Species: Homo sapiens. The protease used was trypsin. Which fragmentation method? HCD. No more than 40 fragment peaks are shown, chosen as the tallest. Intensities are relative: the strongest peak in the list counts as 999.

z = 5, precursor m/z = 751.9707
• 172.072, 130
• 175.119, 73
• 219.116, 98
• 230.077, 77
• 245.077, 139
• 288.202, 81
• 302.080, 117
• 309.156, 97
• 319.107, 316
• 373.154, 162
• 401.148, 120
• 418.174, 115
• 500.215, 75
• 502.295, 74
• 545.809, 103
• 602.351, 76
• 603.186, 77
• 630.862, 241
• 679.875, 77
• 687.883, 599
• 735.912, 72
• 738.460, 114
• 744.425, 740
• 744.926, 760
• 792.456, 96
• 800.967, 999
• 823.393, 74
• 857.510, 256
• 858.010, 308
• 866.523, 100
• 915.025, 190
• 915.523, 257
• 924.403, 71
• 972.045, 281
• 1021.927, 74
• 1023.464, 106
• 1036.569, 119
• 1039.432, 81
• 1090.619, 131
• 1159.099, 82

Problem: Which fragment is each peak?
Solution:
175.12,y1 +R
288.20,y2 +L
738.46,y6
866.52,y7 +Q
502.30,y8^2 +H
1090.62,y9 +S
545.81,y9^2
602.35,y10^2 +L
630.86,y11^2 +G
687.88,y12^2 +N
744.43,y13^2 +L
800.97,y14^2 +L
857.51,y15^2 +I
915.03,y16^2 +D
972.05,y17^2 +N
1036.57,y18^2 +E
172.07,b2 +GN
319.11,b3 +M(ox)
418.17,b4 +V
735.91,y13-17^2
792.46,y14-17^2
302.08,b3-17
401.15,b4-17
500.22,b5-17
230.08,internal ND
245.08,internal ED
744.93,y13^2 13C
858.01,y15^2 13C
915.52,y16^2 13C

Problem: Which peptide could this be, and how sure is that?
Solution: GNM(ox)VVLVHDSGDAEDEENDILLNGLSHQSHLILR
Posterior probability: 99%
Next best: -

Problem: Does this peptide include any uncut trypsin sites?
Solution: None were missed.